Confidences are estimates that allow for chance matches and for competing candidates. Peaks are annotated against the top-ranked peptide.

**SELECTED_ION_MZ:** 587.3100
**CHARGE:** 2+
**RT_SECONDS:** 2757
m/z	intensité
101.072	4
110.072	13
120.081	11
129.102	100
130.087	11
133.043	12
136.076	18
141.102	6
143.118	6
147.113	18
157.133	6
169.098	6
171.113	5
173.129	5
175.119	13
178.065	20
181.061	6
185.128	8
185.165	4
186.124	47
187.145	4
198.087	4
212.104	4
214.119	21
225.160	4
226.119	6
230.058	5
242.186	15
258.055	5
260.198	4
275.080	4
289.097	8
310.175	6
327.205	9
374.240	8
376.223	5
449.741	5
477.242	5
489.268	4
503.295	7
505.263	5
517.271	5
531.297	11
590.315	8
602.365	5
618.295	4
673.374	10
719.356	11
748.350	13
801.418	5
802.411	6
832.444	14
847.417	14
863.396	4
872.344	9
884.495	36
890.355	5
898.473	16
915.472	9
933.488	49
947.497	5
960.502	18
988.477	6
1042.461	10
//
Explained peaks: 147.113 is y1 | 376.223 is y4 | 505.263 is y5 | 748.350 is y7 | 847.417 is y8 | 960.502 is y9 | 214.119 is b2 | 327.205 is b3 | 129.102 is y1-H2O | 130.087 is y1-NH3 | 310.175 is b3-NH3 | 186.124 is a2
Best match: NVLVNEEGTAK - 99%
PTMs: none; Molecular formula: C49H84N14O19; Monoisotopic mass: 1172.6037 Da; Bond coverage: 6 of 10; Precursor neutral mass: 1172.605 Da; Order not fixed by the main ion series: N1-V2, N5-E6, G8-A10

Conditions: Taxon: Dreissena rostriformis bugensis. Sample conditions: material: digestive gland. Protein digestion was performed with trypsin. Note that the instrument was Q Exactive HF-X.